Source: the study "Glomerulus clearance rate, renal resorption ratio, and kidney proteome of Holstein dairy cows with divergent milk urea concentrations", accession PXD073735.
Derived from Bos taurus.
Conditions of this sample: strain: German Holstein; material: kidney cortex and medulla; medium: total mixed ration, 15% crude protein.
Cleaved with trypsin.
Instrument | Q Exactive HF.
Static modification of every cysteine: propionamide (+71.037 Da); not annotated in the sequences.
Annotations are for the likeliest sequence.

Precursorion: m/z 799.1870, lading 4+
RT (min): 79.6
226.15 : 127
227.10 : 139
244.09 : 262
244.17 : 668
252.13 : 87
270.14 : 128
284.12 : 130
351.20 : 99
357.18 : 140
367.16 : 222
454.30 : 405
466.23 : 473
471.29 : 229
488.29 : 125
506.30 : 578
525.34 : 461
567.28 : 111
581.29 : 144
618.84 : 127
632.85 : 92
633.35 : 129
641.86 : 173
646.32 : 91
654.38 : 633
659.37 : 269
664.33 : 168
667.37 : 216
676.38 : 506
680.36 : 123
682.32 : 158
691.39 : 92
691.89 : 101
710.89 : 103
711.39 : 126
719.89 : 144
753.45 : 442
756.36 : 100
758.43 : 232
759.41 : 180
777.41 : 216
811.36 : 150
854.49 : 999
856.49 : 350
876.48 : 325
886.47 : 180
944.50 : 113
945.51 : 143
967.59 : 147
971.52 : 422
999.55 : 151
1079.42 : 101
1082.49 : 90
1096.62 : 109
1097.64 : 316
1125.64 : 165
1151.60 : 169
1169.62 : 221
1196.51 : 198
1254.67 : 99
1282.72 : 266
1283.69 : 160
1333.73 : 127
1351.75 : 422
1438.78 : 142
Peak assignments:
244.17,y2+
454.30,y4+
525.34,y5+
654.38,y6+
753.45,y7+
854.49,y8+
967.59,y9+
1125.64,y11+
1351.75,y13+
676.38,y13++
1438.78,y14+
719.89,y14++
506.30,b4+
856.49,b8+
971.52,b9+
1169.62,b11+
1282.72,b12+
641.86,b12++
691.39,b13++
226.15,y2-H2O+
618.84,y12-H2O++
1333.73,y13-H2O+
667.37,y13-H2O++
710.89,y14-H2O++
711.39,y14-NH3++
488.29,b4-H2O+
1151.60,b11-H2O+
632.85,b12-H2O++
633.35,b12-NH3++
227.10,int. PE
252.13,int. PPG
284.12,int. PEG
351.20,int. PPGV
466.23,int. PPGVD
691.89,b13++ isotope
Putative IDs:
  KYTLPPGVDPTLVSSSLSPEGTLTVEAPLPK: 99%
Mods: none
Elemental formula: C145H237N33O47
Theoretical neutral mass: 3192.7170 Da
Mass error: +0.6 ppm
Intensity explained: 66%
Cleavages seen: 16 of 30
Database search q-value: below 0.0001
Source protein: Heat shock protein beta-1 (HSPB1, Q3T149)
Location: 137-167
Protein's organism: Bos taurus